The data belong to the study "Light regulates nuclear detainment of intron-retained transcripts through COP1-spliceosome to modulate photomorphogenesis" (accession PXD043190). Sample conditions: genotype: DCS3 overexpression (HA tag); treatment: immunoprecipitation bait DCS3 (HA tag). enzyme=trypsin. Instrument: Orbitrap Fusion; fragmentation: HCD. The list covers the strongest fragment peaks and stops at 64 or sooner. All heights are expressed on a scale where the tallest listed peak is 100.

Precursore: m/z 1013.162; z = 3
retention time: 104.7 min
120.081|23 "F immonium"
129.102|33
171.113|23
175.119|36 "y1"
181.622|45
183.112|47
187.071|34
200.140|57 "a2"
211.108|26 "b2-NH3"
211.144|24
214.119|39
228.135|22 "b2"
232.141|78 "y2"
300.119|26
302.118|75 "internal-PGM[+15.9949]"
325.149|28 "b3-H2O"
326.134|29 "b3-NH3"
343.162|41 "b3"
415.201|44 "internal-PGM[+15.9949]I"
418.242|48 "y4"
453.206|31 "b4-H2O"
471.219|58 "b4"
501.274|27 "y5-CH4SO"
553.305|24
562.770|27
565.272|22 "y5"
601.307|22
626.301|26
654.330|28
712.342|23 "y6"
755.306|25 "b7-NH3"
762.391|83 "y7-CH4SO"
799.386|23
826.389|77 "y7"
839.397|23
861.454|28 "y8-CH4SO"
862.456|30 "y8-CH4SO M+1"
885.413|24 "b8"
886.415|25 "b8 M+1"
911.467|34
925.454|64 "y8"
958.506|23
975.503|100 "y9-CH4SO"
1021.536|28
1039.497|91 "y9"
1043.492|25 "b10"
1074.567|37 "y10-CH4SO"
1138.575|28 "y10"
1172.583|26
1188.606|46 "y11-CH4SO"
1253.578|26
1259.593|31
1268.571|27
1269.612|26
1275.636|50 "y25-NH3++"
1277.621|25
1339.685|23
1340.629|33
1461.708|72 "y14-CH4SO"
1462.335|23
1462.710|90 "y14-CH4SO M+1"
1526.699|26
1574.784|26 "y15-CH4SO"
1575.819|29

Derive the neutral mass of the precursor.
That works out to 3036.464 Da: (m/z − 1.00728) × 3.

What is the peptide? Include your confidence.
QVDQPGM[+15.9949]IGTVGSILGESNVNVNFM[+15.9949]SVGR, secure, 99%

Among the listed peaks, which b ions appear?
b2, b3, b4, b8 and b10.

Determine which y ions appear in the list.
y1, y2, y4, y5, y6, y7, y8, y9 and y10.

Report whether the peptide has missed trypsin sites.
The peptide contains none.